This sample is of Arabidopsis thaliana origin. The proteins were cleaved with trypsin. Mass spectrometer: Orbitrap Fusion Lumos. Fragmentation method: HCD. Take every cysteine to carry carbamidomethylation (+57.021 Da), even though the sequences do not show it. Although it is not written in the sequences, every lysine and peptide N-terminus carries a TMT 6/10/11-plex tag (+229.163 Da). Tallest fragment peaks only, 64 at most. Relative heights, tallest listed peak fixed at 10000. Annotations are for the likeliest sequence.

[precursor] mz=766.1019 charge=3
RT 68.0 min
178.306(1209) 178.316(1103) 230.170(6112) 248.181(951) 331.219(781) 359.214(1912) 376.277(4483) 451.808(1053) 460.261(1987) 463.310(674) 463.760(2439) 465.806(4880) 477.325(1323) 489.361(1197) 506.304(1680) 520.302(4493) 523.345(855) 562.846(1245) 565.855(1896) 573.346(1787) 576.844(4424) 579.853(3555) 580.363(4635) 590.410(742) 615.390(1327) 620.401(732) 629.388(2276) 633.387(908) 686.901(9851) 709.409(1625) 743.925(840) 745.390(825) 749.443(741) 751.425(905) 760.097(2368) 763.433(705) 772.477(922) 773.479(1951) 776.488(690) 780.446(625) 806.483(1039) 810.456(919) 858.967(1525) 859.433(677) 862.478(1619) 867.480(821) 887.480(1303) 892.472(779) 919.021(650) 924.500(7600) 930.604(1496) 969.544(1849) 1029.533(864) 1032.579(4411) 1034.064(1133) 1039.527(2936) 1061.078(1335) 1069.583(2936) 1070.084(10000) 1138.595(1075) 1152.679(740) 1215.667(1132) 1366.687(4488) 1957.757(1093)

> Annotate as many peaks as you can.
y1 376.277; y2 523.345; y3 580.363; y4 709.409; y5 810.456; y6 867.480; y7 924.500; y8 1039.527; y9 1138.595; y11 1366.687; y12^2 862.478; y13^2 919.021; y14^2 969.544; b1 359.214; b2 460.261; b3 573.346; b4 930.604; b4^2 465.806; b6^2 579.853; b7^2 629.388; b8^2 686.901; b10^2 743.925; b12^2 858.967; b13^2 887.480; a1 331.219; parent-H2O^3 760.097; intact tag 230.170

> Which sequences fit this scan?
ETIKPMVDGGTEGFK
Certainty: almost certain, 99%

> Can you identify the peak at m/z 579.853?
m/z 579.853: b6^2, the first 6 residues (ETIKPM), charge 2+.